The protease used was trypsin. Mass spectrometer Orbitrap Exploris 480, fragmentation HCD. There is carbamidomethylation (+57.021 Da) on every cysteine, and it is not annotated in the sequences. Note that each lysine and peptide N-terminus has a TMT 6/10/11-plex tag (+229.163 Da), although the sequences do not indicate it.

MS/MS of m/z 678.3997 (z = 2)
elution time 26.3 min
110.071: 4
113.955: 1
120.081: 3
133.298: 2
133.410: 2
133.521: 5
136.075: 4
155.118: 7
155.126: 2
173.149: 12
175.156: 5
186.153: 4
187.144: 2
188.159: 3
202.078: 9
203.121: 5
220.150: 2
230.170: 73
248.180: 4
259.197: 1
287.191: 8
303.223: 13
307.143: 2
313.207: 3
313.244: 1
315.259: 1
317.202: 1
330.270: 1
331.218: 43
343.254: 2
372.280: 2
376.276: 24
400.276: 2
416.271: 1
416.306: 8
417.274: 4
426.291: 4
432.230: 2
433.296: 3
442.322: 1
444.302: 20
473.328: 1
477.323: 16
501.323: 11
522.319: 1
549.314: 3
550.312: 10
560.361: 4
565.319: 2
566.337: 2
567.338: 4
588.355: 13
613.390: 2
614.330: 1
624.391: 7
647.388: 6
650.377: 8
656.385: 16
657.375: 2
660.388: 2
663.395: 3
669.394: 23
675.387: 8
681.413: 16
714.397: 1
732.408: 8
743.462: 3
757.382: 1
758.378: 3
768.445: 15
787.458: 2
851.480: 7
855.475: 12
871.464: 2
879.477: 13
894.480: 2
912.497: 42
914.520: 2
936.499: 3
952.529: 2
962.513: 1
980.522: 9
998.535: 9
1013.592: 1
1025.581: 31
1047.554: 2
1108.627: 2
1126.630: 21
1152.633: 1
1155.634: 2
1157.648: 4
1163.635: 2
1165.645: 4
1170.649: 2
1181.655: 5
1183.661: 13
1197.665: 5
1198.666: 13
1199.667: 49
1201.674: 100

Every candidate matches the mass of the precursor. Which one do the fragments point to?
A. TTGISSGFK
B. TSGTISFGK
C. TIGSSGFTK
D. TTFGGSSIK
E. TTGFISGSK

C, i.e. TIGSSGFTK. Counting the matched b and y ions gives 4 for A, 5 for B, 16 for C, 4 for D and 4 for E.

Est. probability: 99%
Interpreted peaks: 120.081 imm F, 230.170 whole tag, 303.223 a1, 331.218 b1, 376.276 y1, 416.306 a2, 426.291 b2-H2O, 444.302 b2, 473.328 a3, 477.323 y2, 501.323 b3, 560.361 a4, 588.355 b4, 624.391 y3, 647.388 a5, 657.375 b5-H2O, 669.394 precursor-H2O++, 675.387 b5, 681.413 y4, 714.397 b6-H2O, 732.408 b6, 768.445 y5, 851.480 a7, 855.475 y6, 879.477 b7, 894.480 y7-H2O, 912.497 y7, 952.529 a8, 962.513 b8-H2O, 980.522 b8, 1025.581 y8